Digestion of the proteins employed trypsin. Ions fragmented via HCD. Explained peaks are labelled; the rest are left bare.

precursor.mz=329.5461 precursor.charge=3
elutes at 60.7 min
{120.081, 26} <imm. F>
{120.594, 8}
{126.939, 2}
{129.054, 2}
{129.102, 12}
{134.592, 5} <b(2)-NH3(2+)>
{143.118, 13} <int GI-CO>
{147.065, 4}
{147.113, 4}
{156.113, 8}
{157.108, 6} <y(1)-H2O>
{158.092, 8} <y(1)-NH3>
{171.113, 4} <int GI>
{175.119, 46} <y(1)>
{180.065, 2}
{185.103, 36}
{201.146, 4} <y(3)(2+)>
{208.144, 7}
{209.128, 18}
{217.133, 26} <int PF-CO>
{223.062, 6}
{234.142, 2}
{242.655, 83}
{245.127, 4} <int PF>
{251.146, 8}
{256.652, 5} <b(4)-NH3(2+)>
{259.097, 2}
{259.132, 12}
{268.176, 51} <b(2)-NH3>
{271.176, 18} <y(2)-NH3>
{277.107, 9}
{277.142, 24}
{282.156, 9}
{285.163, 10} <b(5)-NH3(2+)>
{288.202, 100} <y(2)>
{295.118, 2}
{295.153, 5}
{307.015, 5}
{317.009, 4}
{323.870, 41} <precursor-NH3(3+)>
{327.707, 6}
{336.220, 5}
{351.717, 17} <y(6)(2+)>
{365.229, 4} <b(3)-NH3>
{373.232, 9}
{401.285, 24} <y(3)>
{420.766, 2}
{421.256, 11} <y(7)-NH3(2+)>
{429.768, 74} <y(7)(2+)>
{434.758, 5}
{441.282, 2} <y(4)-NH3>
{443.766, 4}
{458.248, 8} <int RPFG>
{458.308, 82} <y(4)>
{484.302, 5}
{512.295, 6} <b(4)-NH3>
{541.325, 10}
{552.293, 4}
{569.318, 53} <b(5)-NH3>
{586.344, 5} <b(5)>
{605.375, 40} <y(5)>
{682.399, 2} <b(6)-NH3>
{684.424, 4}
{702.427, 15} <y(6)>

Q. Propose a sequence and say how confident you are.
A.
#1 KRPFGILR | 99%

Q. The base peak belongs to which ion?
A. mz=288.202; ion=y(2); description=the last 2 residues (LR), charge 1+

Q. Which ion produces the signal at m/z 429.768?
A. Assignment for m/z 429.768: y(7)(2+), i.e. the last 7 residues (RPFGILR), charge 2+.